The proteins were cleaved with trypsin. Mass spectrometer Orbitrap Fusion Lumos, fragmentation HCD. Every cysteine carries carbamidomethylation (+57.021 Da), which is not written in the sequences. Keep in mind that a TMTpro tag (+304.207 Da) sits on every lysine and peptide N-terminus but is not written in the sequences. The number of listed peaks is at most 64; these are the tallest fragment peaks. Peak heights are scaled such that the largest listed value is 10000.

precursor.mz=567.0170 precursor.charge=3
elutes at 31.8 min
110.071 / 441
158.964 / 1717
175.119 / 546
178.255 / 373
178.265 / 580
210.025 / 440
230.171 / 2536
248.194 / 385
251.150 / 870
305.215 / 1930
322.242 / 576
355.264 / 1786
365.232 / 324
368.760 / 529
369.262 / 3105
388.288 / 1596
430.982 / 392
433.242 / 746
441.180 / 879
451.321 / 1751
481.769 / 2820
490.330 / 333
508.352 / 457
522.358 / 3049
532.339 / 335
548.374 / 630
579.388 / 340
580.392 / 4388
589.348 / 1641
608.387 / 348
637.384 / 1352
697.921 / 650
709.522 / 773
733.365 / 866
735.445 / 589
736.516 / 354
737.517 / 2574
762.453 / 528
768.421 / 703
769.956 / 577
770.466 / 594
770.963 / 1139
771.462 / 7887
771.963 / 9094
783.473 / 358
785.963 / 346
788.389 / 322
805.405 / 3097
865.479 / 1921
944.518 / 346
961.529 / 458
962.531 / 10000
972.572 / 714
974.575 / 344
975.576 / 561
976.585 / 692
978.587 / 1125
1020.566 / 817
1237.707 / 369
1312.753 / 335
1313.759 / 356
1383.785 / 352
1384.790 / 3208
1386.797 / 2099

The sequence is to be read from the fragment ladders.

The precursor has m/z 567.0170 and charge 3+, which gives a neutral mass of 1698.029 Da.

y ions, from the C-terminus, starting at water plus a proton (19.018):
y1 451.321: +432.303 = K(+304.21)
y2 522.358: +71.037 = A
y3 637.384: +115.026 = D
y4 768.421: +131.037 = M
y5 865.479: +97.058 = P
y6 962.531: +97.052 = P
The gap from the last y ion to the whole peptide (MH+) is 736.51, which corresponds to K(+304.21) with the terminal +304.21

KPPMDAK matches; calculated mass 1698.032 Da.

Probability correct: 99%
Annotation: 305.215 tag ion, 369.262 b1^2, 433.242 y5^2, 441.180 internal-PPMD, 451.321 y1, 481.769 y6^2, 522.358 y2, 589.348 b5^2, 637.384 y3, 709.522 a1, 737.517 b1, 768.421 y4, 865.479 y5, 944.518 y6-H2O, 962.531 y6